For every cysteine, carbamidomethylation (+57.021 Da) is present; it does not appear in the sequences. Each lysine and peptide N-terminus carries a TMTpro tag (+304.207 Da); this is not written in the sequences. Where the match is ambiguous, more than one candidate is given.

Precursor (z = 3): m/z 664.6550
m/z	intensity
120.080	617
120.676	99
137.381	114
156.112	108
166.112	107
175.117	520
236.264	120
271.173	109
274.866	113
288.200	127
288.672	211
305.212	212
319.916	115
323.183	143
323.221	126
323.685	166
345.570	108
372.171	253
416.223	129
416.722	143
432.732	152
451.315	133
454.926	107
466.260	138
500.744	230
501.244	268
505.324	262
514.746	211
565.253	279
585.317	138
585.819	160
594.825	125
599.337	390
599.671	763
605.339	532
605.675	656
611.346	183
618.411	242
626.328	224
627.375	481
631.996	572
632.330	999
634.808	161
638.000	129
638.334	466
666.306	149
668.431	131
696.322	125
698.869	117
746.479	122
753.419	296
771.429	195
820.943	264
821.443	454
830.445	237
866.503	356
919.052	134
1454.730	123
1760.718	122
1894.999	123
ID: DRS(ph)WVIGS(ph)PEILR
How sure: 0.99
Monoisotopic mass: 1990.9603 Da
Precursor mass error: -8.6 ppm
Backbone bonds with an ion: 6 of 12
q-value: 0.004
Source protein: Microtubule-associated serine/threonine-protein kinase 2 (MAST2, Q6P0Q8)
Organism: Homo sapiens
Precursor neutral mass: 1990.943 Da
Stretches of unproven order: D1-R2, W4-V5, I6-S8, P9-I11
Interpreted peaks: {"y1": 175.12, "y2": 288.20, "y5": 627.38, "b2 2+": 288.67, "b3 2+": 372.17, "b5 2+": 514.75, "y2-NH3": 271.17, "y7-H3PO4": 753.42, "y8-H3PO4": 866.50, "b3-H3PO4 2+": 323.18, "b4-H3PO4 2+": 416.22, "precursor-H3PO4 3+": 632.00, "cleaved tag": 305.21, "precursor-H3PO4 3+ iso1": 632.33}

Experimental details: Species listed for the study: Homo sapiens and Bos taurus. Sample conditions: strain: Expi293; material: cell line tryptic peptides; treatment: pooled quench conditions; extract: phosphopeptide enriched (Zr IMAC); pooled channels: Tris, hydroxylamine, methylamine quench. Proteins were digested with trypsin. Fragmentation: HCD; instrument: Orbitrap Ascend.